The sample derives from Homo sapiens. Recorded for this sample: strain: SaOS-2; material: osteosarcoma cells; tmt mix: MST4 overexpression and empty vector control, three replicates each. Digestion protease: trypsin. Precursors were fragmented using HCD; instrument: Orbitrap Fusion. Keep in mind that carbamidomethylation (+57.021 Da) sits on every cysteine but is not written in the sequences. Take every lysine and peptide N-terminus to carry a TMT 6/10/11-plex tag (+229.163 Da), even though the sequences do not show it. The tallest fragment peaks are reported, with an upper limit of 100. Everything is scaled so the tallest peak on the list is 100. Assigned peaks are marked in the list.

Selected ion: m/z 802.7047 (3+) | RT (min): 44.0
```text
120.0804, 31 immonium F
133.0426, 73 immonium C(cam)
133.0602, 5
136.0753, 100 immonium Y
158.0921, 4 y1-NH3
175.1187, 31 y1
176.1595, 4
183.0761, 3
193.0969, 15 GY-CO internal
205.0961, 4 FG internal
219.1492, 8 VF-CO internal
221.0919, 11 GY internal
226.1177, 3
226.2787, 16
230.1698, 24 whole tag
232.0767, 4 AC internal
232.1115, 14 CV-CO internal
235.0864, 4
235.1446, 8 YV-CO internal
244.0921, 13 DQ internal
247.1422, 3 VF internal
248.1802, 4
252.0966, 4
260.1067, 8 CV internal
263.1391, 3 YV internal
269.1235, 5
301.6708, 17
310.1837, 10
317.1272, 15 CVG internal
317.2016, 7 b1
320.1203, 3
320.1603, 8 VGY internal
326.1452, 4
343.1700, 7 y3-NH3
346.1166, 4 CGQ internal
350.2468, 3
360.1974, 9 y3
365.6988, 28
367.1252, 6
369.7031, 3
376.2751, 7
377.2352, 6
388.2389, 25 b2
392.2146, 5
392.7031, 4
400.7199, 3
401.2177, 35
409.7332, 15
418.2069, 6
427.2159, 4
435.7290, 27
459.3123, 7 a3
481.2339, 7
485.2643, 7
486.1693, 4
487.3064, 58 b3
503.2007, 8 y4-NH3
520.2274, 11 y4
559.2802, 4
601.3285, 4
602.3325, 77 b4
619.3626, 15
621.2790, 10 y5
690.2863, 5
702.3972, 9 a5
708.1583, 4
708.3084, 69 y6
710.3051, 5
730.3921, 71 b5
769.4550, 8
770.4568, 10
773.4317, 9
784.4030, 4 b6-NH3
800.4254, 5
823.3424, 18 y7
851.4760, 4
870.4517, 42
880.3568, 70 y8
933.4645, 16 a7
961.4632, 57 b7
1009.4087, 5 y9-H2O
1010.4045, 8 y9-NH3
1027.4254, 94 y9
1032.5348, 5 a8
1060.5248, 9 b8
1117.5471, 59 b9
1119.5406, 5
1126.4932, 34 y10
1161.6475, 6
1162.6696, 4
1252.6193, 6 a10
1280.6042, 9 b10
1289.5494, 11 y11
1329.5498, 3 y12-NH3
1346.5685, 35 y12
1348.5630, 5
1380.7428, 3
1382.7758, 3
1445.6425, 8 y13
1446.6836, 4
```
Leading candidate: SAVDQACVGYVFGDSTCGQR
ID confidence: 0.99
Next best: none in contention
PTMs: only the fixed ones
Formula: C97[13C]4H157N28[15N]O35S2
Theoretical neutral mass: 2405.0943 Da
Precursor error: -0.8 ppm
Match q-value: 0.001
Protein's organism: Homo sapiens
Neutral mass: 2405.092 Da
Residues the ladder does not order: A6-C7, G18-Q19